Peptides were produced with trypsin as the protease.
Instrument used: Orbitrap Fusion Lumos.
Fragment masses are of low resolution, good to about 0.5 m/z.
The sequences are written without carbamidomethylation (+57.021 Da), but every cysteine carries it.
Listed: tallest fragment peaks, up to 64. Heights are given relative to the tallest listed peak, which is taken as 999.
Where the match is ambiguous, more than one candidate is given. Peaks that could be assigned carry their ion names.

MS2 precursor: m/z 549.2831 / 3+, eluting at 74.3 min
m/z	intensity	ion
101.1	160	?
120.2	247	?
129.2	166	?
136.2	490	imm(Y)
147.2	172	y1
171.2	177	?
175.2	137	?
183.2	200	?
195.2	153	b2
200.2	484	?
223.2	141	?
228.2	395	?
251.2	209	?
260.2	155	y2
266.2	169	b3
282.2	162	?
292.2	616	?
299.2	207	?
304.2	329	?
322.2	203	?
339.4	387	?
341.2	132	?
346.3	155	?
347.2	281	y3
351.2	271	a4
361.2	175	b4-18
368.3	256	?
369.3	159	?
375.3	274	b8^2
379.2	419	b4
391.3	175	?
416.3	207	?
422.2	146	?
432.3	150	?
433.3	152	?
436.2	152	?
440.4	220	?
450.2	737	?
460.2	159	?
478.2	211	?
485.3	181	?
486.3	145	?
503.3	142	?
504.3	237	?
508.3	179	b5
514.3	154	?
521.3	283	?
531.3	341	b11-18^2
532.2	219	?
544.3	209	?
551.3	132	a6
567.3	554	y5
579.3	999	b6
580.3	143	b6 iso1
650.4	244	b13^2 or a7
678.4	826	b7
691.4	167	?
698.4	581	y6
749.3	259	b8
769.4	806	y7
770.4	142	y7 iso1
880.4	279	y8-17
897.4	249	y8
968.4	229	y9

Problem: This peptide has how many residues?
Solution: 16 amino acid residues.

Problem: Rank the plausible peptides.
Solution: GHALEAVAQAMGYSLK (99%)

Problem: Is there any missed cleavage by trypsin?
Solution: Missed sites: 0.

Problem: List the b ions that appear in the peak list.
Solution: b2, b3, b4, b5, b6, b7 and b8.

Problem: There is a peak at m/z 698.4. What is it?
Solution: The peak at m/z 698.4 comes from y6, that is, the last 6 residues (MGYSLK), charge 1+.

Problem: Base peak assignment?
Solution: The signal at m/z 579.3 corresponds to b6, namely the first 6 residues (GHALEA), charge 1+.